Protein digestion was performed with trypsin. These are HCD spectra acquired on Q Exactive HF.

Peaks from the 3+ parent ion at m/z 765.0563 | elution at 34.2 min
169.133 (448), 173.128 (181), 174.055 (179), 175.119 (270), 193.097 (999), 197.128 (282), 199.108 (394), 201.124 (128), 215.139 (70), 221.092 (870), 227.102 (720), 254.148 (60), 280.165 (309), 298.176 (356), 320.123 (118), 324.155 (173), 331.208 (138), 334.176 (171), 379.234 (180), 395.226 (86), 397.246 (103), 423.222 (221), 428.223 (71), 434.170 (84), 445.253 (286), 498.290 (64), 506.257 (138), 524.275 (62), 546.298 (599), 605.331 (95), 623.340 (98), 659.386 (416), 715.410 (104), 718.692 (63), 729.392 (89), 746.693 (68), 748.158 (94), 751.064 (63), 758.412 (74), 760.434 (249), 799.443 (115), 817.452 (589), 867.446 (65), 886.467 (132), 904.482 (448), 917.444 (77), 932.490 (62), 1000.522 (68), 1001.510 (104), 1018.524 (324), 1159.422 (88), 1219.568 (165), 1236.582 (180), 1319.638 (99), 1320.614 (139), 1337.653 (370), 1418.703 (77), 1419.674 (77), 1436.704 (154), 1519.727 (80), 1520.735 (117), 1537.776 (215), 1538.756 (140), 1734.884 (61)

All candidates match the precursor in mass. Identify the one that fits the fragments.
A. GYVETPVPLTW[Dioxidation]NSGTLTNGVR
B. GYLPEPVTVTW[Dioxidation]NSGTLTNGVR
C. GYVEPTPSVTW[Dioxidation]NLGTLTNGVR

GYLPEPVTVTW[Dioxidation]NSGTLTNGVR, candidate B.

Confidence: 90%
Fragment assignments:
169.133	int(PV-CO)
173.128	int(VT-CO)
175.119	y1
193.097	a2
197.128	int(PV)
199.108	int(PE-CO)
201.124	int(VT)
215.139	int(TL)
221.092	b2
227.102	int(PE)
280.165	int(PVT-H2O)
298.176	int(PVT)
320.123	int(TW[Dioxidation])
324.155	int(PEP)
331.208	y3
334.176	b3
397.246	int(PVTV)
423.222	int(PEPV)
428.223	y4-NH3
434.170	int(TW[Dioxidation]N)
445.253	y4
498.290	int(PVTVT)
524.275	int(PEPVT)
546.298	y5
623.340	int(PEPVTV)
659.386	y6
760.434	y7
799.443	y8-H2O
817.452	y8
867.446	y16 2+
886.467	y9-H2O
904.482	y9
1000.522	y10-H2O
1001.510	y10-NH3
1018.524	y10
1219.568	y11-NH3
1236.582	y11
1319.638	y12-H2O
1320.614	y12-NH3
1337.653	y12
1418.703	y13-H2O
1419.674	y13-NH3
1436.704	y13
1519.727	y14-H2O
1520.735	y14-NH3
1537.776	y14